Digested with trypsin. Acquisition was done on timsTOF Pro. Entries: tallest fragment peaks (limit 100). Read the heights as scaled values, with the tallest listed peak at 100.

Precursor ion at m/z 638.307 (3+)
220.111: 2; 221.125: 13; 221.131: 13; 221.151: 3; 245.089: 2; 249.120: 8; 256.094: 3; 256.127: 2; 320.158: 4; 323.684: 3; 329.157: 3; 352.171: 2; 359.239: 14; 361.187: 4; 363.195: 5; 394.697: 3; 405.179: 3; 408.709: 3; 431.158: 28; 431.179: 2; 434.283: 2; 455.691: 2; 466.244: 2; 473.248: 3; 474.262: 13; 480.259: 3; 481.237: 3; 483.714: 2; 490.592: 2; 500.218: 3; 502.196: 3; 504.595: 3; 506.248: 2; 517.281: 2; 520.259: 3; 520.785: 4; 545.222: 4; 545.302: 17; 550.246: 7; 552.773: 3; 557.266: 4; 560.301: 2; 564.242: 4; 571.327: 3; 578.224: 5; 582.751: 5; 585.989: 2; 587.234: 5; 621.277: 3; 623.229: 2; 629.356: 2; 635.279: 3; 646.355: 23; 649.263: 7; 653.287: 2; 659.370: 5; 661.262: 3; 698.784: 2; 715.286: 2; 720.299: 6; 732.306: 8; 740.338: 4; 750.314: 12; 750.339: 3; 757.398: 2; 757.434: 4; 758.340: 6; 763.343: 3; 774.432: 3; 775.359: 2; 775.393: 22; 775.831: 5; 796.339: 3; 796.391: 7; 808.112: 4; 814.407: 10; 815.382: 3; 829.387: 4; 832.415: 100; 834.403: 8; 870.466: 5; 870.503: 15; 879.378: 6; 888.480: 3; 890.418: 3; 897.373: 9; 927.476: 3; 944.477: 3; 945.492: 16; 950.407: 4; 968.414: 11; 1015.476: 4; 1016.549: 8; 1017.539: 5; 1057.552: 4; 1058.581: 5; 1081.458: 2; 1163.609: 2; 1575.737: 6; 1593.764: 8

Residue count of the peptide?
The peptide has 18 residues.

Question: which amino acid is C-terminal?
R, that is, arginine.

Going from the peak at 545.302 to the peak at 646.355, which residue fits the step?
The gap amounts to 101.053; the matching residue is threonine (T) at residue mass 101.048.

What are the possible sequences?
TFAPSMDFALGETADAIR
Confidence in the match: 99%

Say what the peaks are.
221.131 a2, 249.120 b2, 256.127 int(APS), 320.158 b3, 323.684 y6++, 359.239 y3, 431.158 int(PSMD), 473.248 y9++, 474.262 y4, 545.302 y5, 578.224 int(PSMDF), 635.279 b6, 646.355 y6, 649.263 int(PSMDFA), 732.306 b7-H2O, 740.338 y14-NH3++, 750.314 b7, 757.398 y7-H2O, 775.393 y7, 814.407 y8-H2O, 815.382 y8-NH3, 832.415 y8, 879.378 b8-H2O, 897.373 b8, 927.476 y9-H2O, 945.492 y9, 950.407 b9-H2O, 968.414 b9, 1016.549 y10, 1163.609 y11, 1575.737 y15-H2O, 1593.764 y15

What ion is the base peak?
The identity of the m/z 832.415 peak is y8: the last 8 residues (GETADAIR), charge 1+.

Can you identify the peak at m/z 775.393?
m/z 775.393 is y7: the last 7 residues (ETADAIR), charge 1+.